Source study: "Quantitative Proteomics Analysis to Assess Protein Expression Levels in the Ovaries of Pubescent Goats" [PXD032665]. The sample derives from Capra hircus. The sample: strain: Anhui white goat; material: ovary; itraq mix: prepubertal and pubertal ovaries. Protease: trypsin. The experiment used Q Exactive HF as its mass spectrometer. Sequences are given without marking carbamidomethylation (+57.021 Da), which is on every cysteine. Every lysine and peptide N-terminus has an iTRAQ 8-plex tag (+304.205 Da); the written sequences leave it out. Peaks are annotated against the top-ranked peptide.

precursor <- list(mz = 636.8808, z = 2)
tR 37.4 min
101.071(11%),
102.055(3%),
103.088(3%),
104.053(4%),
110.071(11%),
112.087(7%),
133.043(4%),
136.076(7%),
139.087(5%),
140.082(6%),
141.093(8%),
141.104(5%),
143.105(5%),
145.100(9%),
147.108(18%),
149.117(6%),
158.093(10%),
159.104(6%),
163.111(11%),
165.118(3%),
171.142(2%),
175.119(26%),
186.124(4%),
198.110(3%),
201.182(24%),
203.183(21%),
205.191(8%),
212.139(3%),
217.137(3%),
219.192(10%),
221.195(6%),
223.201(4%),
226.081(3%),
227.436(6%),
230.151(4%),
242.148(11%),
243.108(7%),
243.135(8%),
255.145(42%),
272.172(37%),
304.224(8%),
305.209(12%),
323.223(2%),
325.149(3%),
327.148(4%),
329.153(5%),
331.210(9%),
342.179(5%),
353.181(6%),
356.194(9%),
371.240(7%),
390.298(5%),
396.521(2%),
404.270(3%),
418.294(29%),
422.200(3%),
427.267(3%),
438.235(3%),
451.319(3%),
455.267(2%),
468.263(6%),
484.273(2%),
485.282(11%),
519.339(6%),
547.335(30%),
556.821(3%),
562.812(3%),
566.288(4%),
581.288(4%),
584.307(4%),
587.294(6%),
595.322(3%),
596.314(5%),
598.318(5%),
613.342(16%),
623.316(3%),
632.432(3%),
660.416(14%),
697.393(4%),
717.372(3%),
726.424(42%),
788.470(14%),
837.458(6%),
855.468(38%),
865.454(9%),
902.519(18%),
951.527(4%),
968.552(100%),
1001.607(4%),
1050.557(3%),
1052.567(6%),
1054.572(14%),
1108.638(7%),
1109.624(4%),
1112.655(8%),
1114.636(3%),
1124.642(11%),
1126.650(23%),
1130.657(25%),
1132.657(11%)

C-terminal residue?
It is arginine (R).

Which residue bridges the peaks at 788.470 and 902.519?
Gap: 114.049 | Match: asparagine (N) | Residue mass: 114.043

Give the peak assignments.
175.119 [y1], 272.172 [y2], 371.240 [y3], 485.282 [y4], 613.342 [y5], 726.424 [y6], 855.468 [y7], 418.294 [b1], 547.335 [b2], 660.416 [b3], 788.470 [b4], 902.519 [b5], 1001.607 [b6], 158.093 [y1-NH3], 255.145 [y2-NH3], 468.263 [y4-NH3], 596.314 [y5-NH3], 837.458 [y7-H2O], 390.298 [a1], 519.339 [a2], 632.432 [a3], 342.179 [internal QNV], 356.194 [internal LQN], 101.071 [immonium Q], 102.055 [immonium E], 112.087 [immonium R-NH3], 305.209 [intact tag]

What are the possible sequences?
LELQNVPR (0.99)

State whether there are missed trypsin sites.
There are none.

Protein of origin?
tRNA (uracil-5-)-methyltransferase homolog A (TRMT2A, A0A452E171), residues 76 to 83.

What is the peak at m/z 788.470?
The peak at m/z 788.470 is b4: the first 4 residues (LELQ), charge 1+.

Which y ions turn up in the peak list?
y1, y2, y3, y4, y5, y6 and y7.